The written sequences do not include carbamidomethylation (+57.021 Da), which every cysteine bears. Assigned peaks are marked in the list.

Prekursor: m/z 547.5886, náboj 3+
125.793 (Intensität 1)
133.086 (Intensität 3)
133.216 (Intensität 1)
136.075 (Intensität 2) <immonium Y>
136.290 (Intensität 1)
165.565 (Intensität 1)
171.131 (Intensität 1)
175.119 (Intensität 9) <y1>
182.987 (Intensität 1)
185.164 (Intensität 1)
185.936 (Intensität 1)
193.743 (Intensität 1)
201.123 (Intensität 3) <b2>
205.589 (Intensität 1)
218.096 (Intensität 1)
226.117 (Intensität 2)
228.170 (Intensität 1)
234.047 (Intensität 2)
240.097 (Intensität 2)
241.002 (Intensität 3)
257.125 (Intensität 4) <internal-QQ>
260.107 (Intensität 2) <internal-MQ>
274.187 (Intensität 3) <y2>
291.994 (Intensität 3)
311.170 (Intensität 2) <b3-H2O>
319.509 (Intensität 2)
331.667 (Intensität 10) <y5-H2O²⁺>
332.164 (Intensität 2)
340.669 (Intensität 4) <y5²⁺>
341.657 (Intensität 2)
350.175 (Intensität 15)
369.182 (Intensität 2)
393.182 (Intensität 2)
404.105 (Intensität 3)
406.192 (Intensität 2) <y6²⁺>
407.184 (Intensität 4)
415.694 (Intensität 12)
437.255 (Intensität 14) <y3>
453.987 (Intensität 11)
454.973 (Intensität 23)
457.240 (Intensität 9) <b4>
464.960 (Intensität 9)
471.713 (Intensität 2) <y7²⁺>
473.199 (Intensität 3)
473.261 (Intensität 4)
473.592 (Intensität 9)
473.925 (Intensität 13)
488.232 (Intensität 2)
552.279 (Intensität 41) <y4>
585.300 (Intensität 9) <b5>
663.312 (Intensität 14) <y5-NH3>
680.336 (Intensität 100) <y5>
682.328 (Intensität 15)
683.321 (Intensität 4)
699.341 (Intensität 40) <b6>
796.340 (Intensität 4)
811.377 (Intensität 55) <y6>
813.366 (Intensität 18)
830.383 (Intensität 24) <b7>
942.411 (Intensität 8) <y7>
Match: LSQQQNMMQDYVR (prob. 0.99)
Monoisotopic mass: 1639.7447 Da
Intensity explained: 66%
From protein: Histone-arginine methyltransferase CARM1 (CARM1, Q86X55)
Position in protein: 156-168
Measured neutral mass: 1639.744 Da

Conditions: Species sampled: Homo sapiens. Fragmentation method: HCD.